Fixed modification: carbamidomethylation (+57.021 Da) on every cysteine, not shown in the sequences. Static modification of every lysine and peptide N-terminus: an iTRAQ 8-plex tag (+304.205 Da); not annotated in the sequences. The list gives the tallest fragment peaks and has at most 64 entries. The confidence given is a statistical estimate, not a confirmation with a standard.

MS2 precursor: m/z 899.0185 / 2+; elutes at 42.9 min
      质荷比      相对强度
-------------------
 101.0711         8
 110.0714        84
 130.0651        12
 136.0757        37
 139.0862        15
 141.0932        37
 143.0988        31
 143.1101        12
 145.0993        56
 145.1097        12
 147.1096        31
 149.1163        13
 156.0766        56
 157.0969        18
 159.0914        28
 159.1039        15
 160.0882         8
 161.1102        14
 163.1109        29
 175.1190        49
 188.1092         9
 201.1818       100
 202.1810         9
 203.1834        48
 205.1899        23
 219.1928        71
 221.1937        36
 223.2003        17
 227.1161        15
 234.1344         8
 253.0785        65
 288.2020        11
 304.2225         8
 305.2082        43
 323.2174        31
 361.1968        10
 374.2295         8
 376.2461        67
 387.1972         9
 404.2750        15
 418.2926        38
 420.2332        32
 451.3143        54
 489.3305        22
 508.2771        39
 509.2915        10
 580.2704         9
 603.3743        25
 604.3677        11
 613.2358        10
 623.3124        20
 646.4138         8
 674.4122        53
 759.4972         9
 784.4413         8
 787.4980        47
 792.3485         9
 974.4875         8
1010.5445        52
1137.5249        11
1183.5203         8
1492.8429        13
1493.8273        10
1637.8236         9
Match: AINAIPEFEGK
Estimated confidence: 0.99
Runners-up: -
Modified residues: only the fixed ones; Monoisotopic mass: 1796.0294 Da; Precursor mass error: -3.8 ppm; Neutral mass: 1796.022 Da; Peptide ends: one end was not made by the enzyme; Residues whose order the peaks leave open: P6-E7, F8-G10
Interpreted peaks: 305.21 intact tag, 376.25 b1, 451.31 y1, 489.33 b2, 603.37 b3, 646.41 a4, 674.41 b4, 759.50 a5, 784.44 y4, 787.50 b5, 1010.54 y6

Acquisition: Sample organism: Penaeus vannamei. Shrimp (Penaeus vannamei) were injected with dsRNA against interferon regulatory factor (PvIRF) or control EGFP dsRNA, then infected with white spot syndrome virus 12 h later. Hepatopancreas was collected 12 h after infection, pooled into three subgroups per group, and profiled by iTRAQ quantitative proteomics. Experimental condition: material: hepatopancreas; treatment: white spot syndrome virus infection; time: 12 h post infection. The protein sample was treated with trypsin for digestion. Data were collected on Q Exactive HF.